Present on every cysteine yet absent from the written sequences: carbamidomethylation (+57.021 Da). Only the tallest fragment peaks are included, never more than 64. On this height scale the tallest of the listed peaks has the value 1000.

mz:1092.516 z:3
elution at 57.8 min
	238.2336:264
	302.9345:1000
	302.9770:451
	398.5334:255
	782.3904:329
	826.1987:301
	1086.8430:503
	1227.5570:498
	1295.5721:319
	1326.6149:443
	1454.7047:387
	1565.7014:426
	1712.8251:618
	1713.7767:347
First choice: ELEEQPTREDVKEEPGVQESFLDANMQK
Probability correct: 60%
Other contenders: -
Observed mass: 3274.526 Da
Annotated peaks: 1712.83 b14, 1086.84 parent-NH3³⁺, 1227.56 b10, 1326.61 b11, 1454.70 b12, 782.39 y14²⁺

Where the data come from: The sample was obtained from Homo sapiens. Sample details: strain: HEK293; material: cells; extract: FLAG immunoprecipitation. Proteins were digested with trypsin. Instrument used: Q Exactive HF. Fragmentation used: HCD.